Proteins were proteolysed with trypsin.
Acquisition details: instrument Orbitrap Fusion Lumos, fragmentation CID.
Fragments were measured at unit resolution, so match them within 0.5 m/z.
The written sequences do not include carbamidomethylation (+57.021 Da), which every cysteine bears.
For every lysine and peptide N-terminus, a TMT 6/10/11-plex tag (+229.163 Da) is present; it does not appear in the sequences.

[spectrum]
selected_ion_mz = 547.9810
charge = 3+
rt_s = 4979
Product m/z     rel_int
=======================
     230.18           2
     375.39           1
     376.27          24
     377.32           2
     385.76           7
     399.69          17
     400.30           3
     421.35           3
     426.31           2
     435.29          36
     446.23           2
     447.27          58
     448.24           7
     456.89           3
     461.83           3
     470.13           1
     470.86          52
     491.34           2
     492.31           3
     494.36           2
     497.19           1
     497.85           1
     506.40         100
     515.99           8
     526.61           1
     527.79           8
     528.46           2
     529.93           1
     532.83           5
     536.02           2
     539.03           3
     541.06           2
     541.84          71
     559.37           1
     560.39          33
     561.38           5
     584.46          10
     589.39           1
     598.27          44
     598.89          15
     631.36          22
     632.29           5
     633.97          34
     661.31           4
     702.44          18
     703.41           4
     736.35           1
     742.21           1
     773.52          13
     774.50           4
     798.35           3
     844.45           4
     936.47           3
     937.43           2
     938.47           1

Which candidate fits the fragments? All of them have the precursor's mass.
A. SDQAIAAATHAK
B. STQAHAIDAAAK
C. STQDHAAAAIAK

(C)

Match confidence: 0.99
Annotation:
376.27,y1
447.27,y2
560.39,y3
631.36,y4
702.44,y5
773.52,y6
844.45,y7
491.34,y8++
661.31,b4
798.35,b5
399.69,b5++
435.29,b6++
470.86,b7++
506.40,b8++
541.84,b9++
598.27,b10++
633.97,b11++
426.31,b6-H2O++
461.83,b7-H2O++
532.83,b9-H2O++
377.32,y1 iso1
448.24,y2 iso1
561.38,y3 iso1
632.29,y4 iso1
703.41,y5 iso1
774.50,y6 iso1